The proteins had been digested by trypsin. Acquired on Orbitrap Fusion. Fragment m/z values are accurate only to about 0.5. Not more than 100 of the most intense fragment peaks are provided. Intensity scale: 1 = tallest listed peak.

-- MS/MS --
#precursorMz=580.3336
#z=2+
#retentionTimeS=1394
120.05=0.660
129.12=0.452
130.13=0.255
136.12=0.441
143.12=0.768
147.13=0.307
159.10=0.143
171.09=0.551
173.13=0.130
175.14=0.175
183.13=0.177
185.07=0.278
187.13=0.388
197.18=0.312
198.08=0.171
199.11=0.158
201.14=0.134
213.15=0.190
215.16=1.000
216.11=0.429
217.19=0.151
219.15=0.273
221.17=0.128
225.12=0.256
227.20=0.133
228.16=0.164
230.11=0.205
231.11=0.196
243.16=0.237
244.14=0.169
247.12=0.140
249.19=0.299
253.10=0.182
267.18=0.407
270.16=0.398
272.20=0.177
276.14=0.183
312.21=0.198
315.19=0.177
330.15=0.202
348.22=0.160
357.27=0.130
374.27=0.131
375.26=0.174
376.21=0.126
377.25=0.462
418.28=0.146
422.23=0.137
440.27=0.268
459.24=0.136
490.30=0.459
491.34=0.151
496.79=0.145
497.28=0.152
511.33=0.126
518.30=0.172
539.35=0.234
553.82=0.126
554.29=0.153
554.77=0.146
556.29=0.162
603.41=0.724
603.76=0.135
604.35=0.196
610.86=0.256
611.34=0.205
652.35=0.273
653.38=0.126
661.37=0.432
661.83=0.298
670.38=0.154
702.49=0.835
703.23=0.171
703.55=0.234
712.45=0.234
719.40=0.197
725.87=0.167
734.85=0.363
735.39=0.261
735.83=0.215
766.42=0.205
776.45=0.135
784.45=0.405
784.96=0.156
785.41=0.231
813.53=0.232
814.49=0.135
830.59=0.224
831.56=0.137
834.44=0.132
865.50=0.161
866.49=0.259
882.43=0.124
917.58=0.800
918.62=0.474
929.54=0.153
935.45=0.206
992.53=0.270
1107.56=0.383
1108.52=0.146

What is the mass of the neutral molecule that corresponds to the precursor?
In daltons, 1158.653, from (m/z − 1.00728) × 2.

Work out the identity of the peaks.
147.13 y1 +K
276.14 y2 +E
377.25 y3 +T
490.30 y4 +L
603.41 y5 +L
702.49 y6 +V
830.59 y7 +Q
917.58 y8 +S
243.16 b2 +EL
330.15 b3 +S
670.38 b6 +QVL
129.12 y1-H2O
813.53 y7-NH3
225.12 b2-H2O
312.21 b3-H2O
440.27 b4-H2O
539.35 b5-H2O
652.35 b6-H2O
766.42 b7-NH3
866.49 b8-H2O
215.16 a2
491.34 y4 M+1
814.49 y7-NH3 M+1
831.56 y7 M+1
918.62 y8 M+1

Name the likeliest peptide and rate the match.
ELSQVLLTEK
How sure: 99%
Alternative assignments: n/a

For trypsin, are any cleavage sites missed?
No.

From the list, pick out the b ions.
b2, b3 and b6.

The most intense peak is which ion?
The peak at m/z 215.16 belongs to a2, i.e. the first 2 residues (EL), charge 1+, minus CO.